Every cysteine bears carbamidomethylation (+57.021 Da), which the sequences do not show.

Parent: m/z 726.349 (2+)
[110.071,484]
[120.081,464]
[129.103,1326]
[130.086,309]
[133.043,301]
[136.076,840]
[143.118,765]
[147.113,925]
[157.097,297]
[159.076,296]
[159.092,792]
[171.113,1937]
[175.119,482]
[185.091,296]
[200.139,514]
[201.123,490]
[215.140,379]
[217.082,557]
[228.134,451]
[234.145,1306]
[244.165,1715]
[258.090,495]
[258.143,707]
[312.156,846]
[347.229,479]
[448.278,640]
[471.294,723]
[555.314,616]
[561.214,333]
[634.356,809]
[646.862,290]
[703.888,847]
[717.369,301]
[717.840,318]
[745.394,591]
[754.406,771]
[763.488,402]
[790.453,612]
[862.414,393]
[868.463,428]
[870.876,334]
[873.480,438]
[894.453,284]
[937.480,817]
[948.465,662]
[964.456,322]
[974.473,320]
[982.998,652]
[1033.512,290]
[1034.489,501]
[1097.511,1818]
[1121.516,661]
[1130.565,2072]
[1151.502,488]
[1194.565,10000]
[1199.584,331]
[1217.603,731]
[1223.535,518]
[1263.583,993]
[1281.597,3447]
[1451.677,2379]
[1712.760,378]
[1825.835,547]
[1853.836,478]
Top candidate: VASPCM(ox)GVWTLSK 99%
Chemical formula: C63H102N16O19S2; Theoretical neutral mass: 1450.6949 Da; Explained intensity: 63%; Bond coverage: 10 of 12
What each peak is:
[110.071,484] "unknown"
[120.081,464] "unknown"
[129.103,1326] "y_1-H2O"
[130.086,309] "y_1-NH3"
[133.043,301] "imm. C(cam)"
[136.076,840] "unknown"
[143.118,765] "a_2"
[147.113,925] "y_1"
[157.097,297] "int GV"
[159.076,296] "int AS"
[159.092,792] "imm. W"
[171.113,1937] "b_2"
[175.119,482] "unknown"
[185.091,296] "int SP"
[200.139,514] "unknown"
[201.123,490] "int LS"
[215.140,379] "int TL"
[217.082,557] "unknown"
[228.134,451] "unknown"
[234.145,1306] "y_2"
[244.165,1715] "unknown"
[258.090,495] "int PC"
[258.143,707] "b_3"
[312.156,846] "unknown"
[347.229,479] "y_3"
[448.278,640] "y_4"
[471.294,723] "unknown"
[555.314,616] "unknown"
[561.214,333] "int PCM(ox)GV"
[634.356,809] "y_5"
[646.862,290] "unknown"
[703.888,847] "unknown"
[717.369,301] "unknown"
[717.840,318] "p-NH3(2+)"
[745.394,591] "unknown"
[754.406,771] "unknown"
[763.488,402] "unknown"
[790.453,612] "y_7"
[862.414,393] "unknown"
[868.463,428] "unknown"
[870.876,334] "unknown"
[873.480,438] "y_8-CH4SO"
[894.453,284] "unknown"
[937.480,817] "y_8"
[948.465,662] "unknown"
[964.456,322] "unknown"
[974.473,320] "unknown"
[982.998,652] "unknown"
[1033.512,290] "y_9-CH4SO"
[1034.489,501] "unknown"
[1097.511,1818] "y_9"
[1121.516,661] "unknown"
[1130.565,2072] "y_10-CH4SO"
[1151.502,488] "unknown"
[1194.565,10000] "y_10"
[1199.584,331] "unknown"
[1217.603,731] "y_11-CH4SO"
[1223.535,518] "unknown"
[1263.583,993] "y_11-H2O"
[1281.597,3447] "y_11"
[1451.677,2379] "unknown"
[1712.760,378] "unknown"
[1825.835,547] "unknown"
[1853.836,478] "unknown"

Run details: The sample derives from Arabidopsis thaliana. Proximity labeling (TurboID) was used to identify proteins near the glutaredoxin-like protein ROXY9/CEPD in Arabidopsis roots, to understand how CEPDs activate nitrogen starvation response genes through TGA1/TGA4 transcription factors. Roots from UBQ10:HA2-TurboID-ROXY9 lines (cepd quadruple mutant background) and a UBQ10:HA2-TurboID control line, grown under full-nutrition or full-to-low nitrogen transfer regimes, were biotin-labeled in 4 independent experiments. Sample conditions: strain: Col-0; material: root; treatment: biotin 150 µM, 1 h; extract: streptavidin pull-down of biotinylated proteins. Proteins were digested with trypsin. For these measurements the instrument was Q Exactive HF. These are deconvoluted peaks, so an ion of higher charge, the precursor included, can appear at its 1+ m/z.